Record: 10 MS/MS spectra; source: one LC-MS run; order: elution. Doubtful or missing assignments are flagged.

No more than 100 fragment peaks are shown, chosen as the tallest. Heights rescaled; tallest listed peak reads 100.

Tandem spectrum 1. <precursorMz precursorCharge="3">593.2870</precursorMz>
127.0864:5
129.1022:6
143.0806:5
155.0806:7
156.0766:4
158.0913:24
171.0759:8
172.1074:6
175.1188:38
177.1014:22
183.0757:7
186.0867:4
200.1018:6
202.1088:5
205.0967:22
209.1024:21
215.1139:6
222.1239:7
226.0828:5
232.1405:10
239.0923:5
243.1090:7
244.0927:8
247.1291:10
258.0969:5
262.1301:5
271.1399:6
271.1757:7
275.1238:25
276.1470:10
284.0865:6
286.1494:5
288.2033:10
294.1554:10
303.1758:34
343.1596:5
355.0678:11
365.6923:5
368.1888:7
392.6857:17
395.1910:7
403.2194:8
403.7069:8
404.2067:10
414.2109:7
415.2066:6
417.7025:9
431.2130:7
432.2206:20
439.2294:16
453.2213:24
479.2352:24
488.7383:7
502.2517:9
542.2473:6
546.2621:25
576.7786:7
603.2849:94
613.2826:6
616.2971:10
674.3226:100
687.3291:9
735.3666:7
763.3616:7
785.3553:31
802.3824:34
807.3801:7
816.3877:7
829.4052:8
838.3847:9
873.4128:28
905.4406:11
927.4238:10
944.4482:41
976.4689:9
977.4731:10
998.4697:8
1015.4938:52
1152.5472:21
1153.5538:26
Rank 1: no confident match
Observed mass: 1776.839 Da

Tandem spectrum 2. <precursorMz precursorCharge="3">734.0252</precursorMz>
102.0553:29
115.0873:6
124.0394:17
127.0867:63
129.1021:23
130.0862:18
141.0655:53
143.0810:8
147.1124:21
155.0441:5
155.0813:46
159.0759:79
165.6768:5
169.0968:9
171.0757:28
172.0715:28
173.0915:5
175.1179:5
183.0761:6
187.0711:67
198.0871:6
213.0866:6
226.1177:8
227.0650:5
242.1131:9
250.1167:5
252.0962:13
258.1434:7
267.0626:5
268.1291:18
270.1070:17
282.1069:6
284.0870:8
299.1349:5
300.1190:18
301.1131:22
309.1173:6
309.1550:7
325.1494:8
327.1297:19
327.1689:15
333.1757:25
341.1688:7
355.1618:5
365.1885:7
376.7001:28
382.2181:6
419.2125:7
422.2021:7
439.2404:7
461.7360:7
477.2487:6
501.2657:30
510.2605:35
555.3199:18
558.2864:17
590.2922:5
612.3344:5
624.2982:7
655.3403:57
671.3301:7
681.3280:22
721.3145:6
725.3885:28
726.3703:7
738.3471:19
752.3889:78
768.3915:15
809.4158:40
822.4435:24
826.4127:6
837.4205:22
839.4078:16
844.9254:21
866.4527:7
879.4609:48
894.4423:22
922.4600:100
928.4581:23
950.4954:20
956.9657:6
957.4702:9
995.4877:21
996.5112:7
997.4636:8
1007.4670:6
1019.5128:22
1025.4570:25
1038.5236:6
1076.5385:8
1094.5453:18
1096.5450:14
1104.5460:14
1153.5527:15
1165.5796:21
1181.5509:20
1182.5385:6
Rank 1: GETGPAGRP[+15.9949]GEVGPP[+15.9949]GPPGPAGEK
Estimated confidence: leaning, 70%
Not ruled out: none of these [doubtful, 30%]
Observed mass: 2199.054 Da
What each peak is: {"imm. E": 102.0553, "int. GP-CO": 127.0867, "y1-H2O": 129.1021, "y1-NH3": 130.0862, "int. P[+15.9949]G-CO": 143.0810, "y1": 147.1124, "int. GP": 155.0813, "a2": 159.0759, "int. PA": 169.0968, "int. P[+15.9949]G": 171.0757, "b2": 187.0711, "int. GPA": 226.1177, "y2-H2O": 258.1434, "int. GPP[+15.9949]": 268.1291, "b3-H2O": 270.1070, "int. P[+15.9949]GE-H2O": 282.1069, "int. P[+15.9949]GE": 300.1190, "int. GPPG": 309.1550, "int. GPP[+15.9949]G": 325.1494, "b4-H2O": 327.1297, "y3": 333.1757, "b8-NH3^2": 355.1618, "y8^2": 376.7001, "int. PAGR": 382.2181, "int. P[+15.9949]GPPG": 422.2021, "y10^2": 461.7360, "y5": 501.2657, "y11^2": 510.2605, "y6": 558.2864, "y7": 655.3403, "y8": 752.3889, "y9": 809.4158, "b9": 839.4078, "y10": 922.4600, "y20^2": 928.4581, "y21^2": 956.9657, "y21^2+i": 957.4702, "a11": 997.4636, "y11": 1019.5128, "b11": 1025.4570, "y12": 1076.5385, "a13": 1153.5527, "b13": 1181.5509}

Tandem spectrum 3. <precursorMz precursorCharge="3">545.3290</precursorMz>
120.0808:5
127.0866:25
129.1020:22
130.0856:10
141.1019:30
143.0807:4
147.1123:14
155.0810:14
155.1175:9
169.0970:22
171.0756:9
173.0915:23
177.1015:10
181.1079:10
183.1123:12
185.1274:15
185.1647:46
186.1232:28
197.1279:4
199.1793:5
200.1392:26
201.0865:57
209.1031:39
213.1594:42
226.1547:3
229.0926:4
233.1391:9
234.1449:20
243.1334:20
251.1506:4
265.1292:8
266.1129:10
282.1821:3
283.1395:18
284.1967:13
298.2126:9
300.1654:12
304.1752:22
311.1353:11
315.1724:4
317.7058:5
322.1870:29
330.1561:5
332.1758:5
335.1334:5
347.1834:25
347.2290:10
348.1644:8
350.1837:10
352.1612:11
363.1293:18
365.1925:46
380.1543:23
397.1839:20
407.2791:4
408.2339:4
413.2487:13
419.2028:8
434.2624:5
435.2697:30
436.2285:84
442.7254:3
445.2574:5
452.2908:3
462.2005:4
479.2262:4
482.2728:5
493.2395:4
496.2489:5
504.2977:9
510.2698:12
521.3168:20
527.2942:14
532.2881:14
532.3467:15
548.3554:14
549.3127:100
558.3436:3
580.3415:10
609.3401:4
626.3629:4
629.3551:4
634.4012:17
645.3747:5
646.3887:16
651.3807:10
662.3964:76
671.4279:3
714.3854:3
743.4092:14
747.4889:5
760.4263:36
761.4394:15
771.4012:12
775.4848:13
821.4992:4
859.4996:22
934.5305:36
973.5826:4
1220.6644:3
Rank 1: NLHALILVNNK[+57.0215]ISK
Estimated confidence: leaning, 75%
Not ruled out: none of these [doubtful, 25%]
Observed mass: 1632.965 Da
What each peak is: {"y1-H2O": 129.1020, "y1-NH3": 130.0856, "y1": 147.1123, "a2": 200.1392, "y2": 234.1449, "int. ALI": 298.2126, "int. LHA": 322.1870, "b3-H2O": 347.1834, "y3": 347.2290, "b3-NH3": 348.1644, "b3": 365.1925, "a4": 408.2339, "int. NK[+57.0215]I": 413.2487, "b4-NH3": 419.2028, "int. LHAL": 435.2697, "b4": 436.2285, "a5": 521.3168, "int. NNK[+57.0215]I": 527.2942, "b5-NH3": 532.2881, "y4": 532.3467, "b5": 549.3127, "y5-NH3": 629.3551, "a6": 634.4012, "b6-NH3": 645.3747, "y5": 646.3887, "b6": 662.3964, "y6-NH3": 743.4092, "a7": 747.4889, "y6": 760.4263, "b7": 775.4848, "y7": 859.4996}

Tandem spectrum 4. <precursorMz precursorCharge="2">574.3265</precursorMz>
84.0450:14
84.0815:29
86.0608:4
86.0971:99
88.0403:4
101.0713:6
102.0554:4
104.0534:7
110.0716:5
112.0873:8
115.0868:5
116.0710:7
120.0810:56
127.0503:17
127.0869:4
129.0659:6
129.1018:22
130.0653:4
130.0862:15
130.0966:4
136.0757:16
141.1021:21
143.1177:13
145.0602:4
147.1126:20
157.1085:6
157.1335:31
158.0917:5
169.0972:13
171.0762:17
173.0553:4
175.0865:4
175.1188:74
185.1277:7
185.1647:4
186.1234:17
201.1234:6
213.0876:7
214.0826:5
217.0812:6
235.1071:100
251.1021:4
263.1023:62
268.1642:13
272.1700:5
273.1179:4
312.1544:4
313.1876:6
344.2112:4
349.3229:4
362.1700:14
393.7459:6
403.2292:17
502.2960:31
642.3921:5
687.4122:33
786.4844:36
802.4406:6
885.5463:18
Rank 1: DFVVK[+57.0215]VIDR
Estimated confidence: fairly confident, 90%
Formula: C52H86N14O15; Monoisotopic mass: 1146.6397 Da; Explained intensity: 59%; Bond coverage: 6 of 8; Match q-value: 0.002; Taxon: Homo sapiens; Observed mass: 1146.638 Da
What each peak is: {"imm. L/I": 86.0971, "a1": 88.0403, "imm. R-NH3": 112.0873, "imm. F": 120.0810, "y1-H2O": 157.1085, "y1-NH3": 158.0917, "y1": 175.1188, "a2": 235.1071, "b2": 263.1023, "y2-NH3": 273.1179, "y5^2": 344.2112, "b3": 362.1700, "y6^2": 393.7459, "y3": 403.2292, "y4": 502.2960, "y5": 687.4122, "y6": 786.4844, "y7": 885.5463}

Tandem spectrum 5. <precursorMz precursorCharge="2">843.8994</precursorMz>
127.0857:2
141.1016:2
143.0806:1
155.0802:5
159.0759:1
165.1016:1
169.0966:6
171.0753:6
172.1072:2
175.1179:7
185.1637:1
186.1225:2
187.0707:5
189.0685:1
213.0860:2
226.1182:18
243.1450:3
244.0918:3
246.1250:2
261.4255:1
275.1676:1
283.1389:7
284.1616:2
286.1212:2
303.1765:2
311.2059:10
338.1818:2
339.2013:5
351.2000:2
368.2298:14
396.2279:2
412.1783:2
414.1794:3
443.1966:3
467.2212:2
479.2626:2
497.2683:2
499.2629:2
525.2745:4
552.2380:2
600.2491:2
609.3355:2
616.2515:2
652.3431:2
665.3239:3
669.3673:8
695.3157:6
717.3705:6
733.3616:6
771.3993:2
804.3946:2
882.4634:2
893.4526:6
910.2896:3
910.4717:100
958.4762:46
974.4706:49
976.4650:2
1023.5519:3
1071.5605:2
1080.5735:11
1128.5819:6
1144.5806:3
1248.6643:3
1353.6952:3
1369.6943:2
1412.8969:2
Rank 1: GEMGPAGIP[+15.9949]GAP[+15.9949]GLM[+15.9949]GAR
Estimated confidence: tentative, 55%
Not ruled out: GEM[+15.9949]GPAGIPGAP[+15.9949]GLM[+15.9949]GAR [doubtful, 5%]; none of these [tentative, 40%]
The fragments leave the site open.
Observed mass: 1685.784 Da
What each peak is, assuming the first: {"a2": 159.0759, "y1": 175.1179, "b2": 187.0707, "int. GPA": 226.1182, "int. GPAG": 283.1389, "int. GIP[+15.9949]": 284.1616, "int. MGP": 286.1212, "y3": 303.1765, "int. PAGI": 339.2013, "int. P[+15.9949]GAP[+15.9949]G": 412.1783, "b7": 600.2491, "y7-CH4SO": 669.3673, "b8-H2O": 695.3157, "y7": 733.3616, "y8": 804.3946, "y10-CH4SO": 910.4717, "y10": 974.4706, "y11-CH4SO": 1023.5519, "y12-CH4SO": 1080.5735, "y12": 1144.5806, "y14-CH4SO": 1248.6643, "y15": 1369.6943}

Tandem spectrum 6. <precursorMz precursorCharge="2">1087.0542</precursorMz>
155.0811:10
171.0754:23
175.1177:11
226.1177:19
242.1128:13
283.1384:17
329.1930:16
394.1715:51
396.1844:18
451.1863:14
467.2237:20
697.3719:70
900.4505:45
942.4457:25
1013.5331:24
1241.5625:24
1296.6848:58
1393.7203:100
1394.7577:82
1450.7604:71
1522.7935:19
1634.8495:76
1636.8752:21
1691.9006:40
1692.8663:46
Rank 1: GAQGPAGP[+15.9949]AGPP[+15.9949]GLIGEQGISGPR
Estimated confidence: doubtful, 35%
Not ruled out: none of these [leaning, 65%]
Observed mass: 2172.094 Da
What each peak is: {"int. GP": 155.0811, "int. GP[+15.9949]": 171.0754, "y1": 175.1177, "int. GPA": 226.1177, "int. AGP[+15.9949]": 242.1128, "int. QGP": 283.1384, "y3": 329.1930, "b5-NH3": 394.1715, "int. PAGP[+15.9949]AG": 467.2237, "y14^2": 697.3719, "y9": 900.4505, "y10": 1013.5331, "y13": 1296.6848, "y14": 1393.7203, "y15": 1450.7604, "y17": 1634.8495}

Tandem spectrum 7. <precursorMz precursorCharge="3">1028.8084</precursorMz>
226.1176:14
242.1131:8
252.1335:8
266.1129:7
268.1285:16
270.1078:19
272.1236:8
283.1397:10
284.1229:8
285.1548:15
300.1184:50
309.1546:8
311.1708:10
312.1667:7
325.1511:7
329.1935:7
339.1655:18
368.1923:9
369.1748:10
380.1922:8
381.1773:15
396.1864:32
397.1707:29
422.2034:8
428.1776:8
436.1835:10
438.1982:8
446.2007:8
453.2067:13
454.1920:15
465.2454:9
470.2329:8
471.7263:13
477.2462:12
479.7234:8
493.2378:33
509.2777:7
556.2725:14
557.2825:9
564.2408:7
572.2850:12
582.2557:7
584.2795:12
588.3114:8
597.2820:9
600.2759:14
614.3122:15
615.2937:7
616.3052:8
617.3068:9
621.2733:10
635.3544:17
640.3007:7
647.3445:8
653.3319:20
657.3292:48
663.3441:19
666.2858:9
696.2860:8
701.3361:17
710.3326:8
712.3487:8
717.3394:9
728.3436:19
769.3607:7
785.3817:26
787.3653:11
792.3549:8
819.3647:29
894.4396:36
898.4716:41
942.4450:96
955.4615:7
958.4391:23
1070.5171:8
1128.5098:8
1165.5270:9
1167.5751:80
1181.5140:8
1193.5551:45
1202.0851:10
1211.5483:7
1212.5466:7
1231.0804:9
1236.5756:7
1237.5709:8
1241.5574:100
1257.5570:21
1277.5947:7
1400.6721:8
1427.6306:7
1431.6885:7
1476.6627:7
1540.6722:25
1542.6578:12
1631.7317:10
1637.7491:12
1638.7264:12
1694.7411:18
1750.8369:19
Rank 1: GLP[+15.9949]GPPGAP[+15.9949]GPQGFQGPP[+15.9949]GEP[+15.9949]GEP[+15.9949]GASGPMGPR
Estimated confidence: doubtful, 15%
Not ruled out: GLPGPP[+15.9949]GAP[+15.9949]GPQGFQGPP[+15.9949]GEP[+15.9949]GEP[+15.9949]GASGPMGPR [doubtful, 15%]; none of these [leaning, 70%]
The fragments leave the site open.
Observed mass: 3083.403 Da
What each peak is, assuming the first: {"int. PGA": 226.1176, "int. GAP[+15.9949]": 242.1131, "int. GPP": 252.1335, "int. P[+15.9949]GP": 268.1285, "int. GPQ": 283.1397, "int. P[+15.9949]GE": 300.1184, "int. GPPG": 309.1546, "y3-NH3": 312.1667, "int. GPP[+15.9949]G": 325.1511, "y3": 329.1935, "int. PGAP[+15.9949]": 339.1655, "int. P[+15.9949]GPQ": 396.1864, "int. PP[+15.9949]GE": 397.1707, "int. P[+15.9949]GPPG": 422.2034, "int. P[+15.9949]GPQG": 453.2067, "y10^2": 471.7263, "int. P[+15.9949]GPPGA": 493.2378, "y5": 557.2825, "y6-NH3": 597.2820, "int. P[+15.9949]GPQGF": 600.2759, "y6": 614.3122, "y13^2": 621.2733, "a8": 635.3544, "b8": 663.3441, "y7": 701.3361, "y17^2": 819.3647, "y10": 942.4450, "y12": 1128.5098, "y25^2": 1211.5483, "y13": 1241.5574, "y15": 1427.6306, "y16": 1540.6722, "y18": 1694.7411}

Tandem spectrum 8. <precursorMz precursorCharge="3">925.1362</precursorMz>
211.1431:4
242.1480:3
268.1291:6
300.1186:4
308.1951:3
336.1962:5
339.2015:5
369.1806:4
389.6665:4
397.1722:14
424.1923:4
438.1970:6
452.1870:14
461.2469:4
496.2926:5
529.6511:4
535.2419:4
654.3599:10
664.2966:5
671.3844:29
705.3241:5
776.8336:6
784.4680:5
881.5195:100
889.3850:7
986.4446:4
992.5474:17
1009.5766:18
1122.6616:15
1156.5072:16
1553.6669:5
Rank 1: GEAGHP[+15.9949]GP[+15.9949]PGPP[+15.9949]GPP[+15.9949]GEVIQPLPIQASR
Estimated confidence: doubtful, 20%
Not ruled out: GEAGHP[+15.9949]GPP[+15.9949]GPP[+15.9949]GP[+15.9949]PGEVIQPLPIQASR [doubtful, 20%]; none of these [tentative, 60%]
The fragments leave the site open.
Observed mass: 2772.387 Da
What each peak is, assuming the first: {"int. PL": 211.1431, "int. IQ": 242.1480, "int. GP[+15.9949]P": 268.1291, "int. P[+15.9949]GE": 300.1186, "int. PLP": 308.1951, "y6^2": 336.1962, "int. IQP": 339.2015, "int. PP[+15.9949]GE": 397.1722, "a5": 424.1923, "int. P[+15.9949]GP[+15.9949]PG": 438.1970, "b5": 452.1870, "y4": 461.2469, "y9-H2O^2": 496.2926, "y6-NH3": 654.3599, "y6": 671.3844, "b17^2": 776.8336, "y7": 784.4680, "y8": 881.5195, "b10": 889.3850, "b11": 986.4446, "y9-NH3": 992.5474, "y9": 1009.5766, "y10": 1122.6616, "b13": 1156.5072}

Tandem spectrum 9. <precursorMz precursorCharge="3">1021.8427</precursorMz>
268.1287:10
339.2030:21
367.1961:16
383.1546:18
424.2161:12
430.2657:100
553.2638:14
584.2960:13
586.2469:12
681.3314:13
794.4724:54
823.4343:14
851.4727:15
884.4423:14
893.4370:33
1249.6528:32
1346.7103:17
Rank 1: GIP[+15.9949]GPVGEQGLP[+15.9949]GSP[+15.9949]GPDGPPGPM[+15.9949]GPPGLP[+15.9949]GLK
Estimated confidence: doubtful, 25%
Not ruled out: GIP[+15.9949]GP[+15.9949]VGEQGLPGSP[+15.9949]GPDGPP[+15.9949]GPMGPPGLP[+15.9949]GLK [doubtful, 10%]; none of these [leaning, 65%]
The fragments leave the site open.
Observed mass: 3062.506 Da
What each peak is, assuming the first: {"int. P[+15.9949]GP": 268.1287, "int. P[+15.9949]GPV": 367.1961, "int. P[+15.9949]GPD": 383.1546, "int. P[+15.9949]GPVG": 424.2161, "y4": 430.2657, "y8": 794.4724, "y19-H2O^2": 884.4423, "y19^2": 893.4370, "y13": 1249.6528, "y14": 1346.7103}

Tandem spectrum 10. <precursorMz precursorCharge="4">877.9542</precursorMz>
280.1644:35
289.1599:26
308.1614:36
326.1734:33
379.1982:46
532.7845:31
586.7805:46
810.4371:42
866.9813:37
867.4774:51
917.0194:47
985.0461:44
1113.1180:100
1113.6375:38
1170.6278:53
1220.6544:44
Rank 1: EPVAEPDIM[+15.9949]ATN[+0.9840]GVVHVITNVLQPPANRPQER
Estimated confidence: doubtful, 30%
Not ruled out: EPVAEPDIM[+15.9949]ATNGVVHVITNVLQPPANRPQER as its M+1 isotope [doubtful, 20%]; none of these [tentative, 50%]
Observed mass: 3507.788 Da
What each peak is, assuming the first: {"b3-H2O": 308.1614, "b3": 326.1734, "b4-H2O": 379.1982, "y9^2": 532.7845, "y14^2": 810.4371, "y15^2": 866.9813, "y15^2+i": 867.4774, "y17^2": 985.0461, "y22^2": 1220.6544}

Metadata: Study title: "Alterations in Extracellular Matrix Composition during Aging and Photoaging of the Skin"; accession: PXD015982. The specimen is from Homo sapiens. The protein sample was treated with trypsin for digestion. These spectra were measured on LTQ Orbitrap Velos.